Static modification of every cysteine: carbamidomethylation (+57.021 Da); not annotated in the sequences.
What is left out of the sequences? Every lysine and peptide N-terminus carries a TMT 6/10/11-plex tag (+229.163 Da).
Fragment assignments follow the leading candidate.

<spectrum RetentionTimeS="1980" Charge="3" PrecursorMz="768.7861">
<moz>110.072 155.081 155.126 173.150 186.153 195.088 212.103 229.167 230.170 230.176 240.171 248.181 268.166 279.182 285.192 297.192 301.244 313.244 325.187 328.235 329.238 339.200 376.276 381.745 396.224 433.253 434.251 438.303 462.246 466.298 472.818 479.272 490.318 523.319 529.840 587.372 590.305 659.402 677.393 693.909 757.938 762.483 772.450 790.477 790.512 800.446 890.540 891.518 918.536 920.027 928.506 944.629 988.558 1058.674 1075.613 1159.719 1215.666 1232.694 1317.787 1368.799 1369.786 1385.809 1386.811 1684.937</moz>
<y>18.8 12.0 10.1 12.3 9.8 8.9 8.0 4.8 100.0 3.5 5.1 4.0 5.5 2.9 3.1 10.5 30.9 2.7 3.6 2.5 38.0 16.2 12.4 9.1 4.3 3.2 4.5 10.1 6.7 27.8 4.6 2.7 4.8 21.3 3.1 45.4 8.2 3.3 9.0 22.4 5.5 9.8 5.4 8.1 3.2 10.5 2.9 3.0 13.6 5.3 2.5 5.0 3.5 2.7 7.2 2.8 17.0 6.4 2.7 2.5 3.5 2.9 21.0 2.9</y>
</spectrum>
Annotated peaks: 230.170 intact tag, 587.372 y3, 329.238 b1, 301.244 a1, 466.298 b2, 693.909 y9^2+, 523.319 b3, 1386.811 y9, 110.072 imm. H, 339.200 b5^2+, 918.536 b7, 376.276 y1, 155.081 internal-GP, 438.303 a2, 762.483 a6, 677.393 b5, 195.088 internal-HG, 790.477 b6, 212.103 internal-PN, 757.938 y10^2+, 268.166 internal-PGI, 920.027 y14^2+, 944.629 y4, 490.318 y2, 472.818 y4^2+, 396.224 internal-PGIQ, 325.187 internal-GPGI, 988.558 y15^2+, 1369.786 y9-NH3, 659.402 y8^2+, 529.840 y5^2+, 891.518 y13^2+, 890.540 a7, 1159.719 y6, 1317.787 y8, 1058.674 y5, 1368.799 y9-H2O
Putative peptide: VHGPGIQS(-h2o)GTTNKPNK (fairly high)
Chemical formula: C93[13C]12H173N26[15N]3O28
Calculated monoisotopic mass: 2303.3318 Da
Precursor error: +2.0 ppm
Backbone bonds with an ion: 13 of 15
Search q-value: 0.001
Species: Homo sapiens
Observed mass: 2303.336 Da

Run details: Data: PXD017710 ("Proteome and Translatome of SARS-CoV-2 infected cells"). Taxon: Homo sapiens. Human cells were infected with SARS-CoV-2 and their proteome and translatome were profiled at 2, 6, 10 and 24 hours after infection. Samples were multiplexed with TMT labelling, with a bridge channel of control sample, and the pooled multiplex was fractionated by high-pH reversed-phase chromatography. Digestion enzyme: trypsin. Instrument = Q Exactive HF; fragmentation = HCD.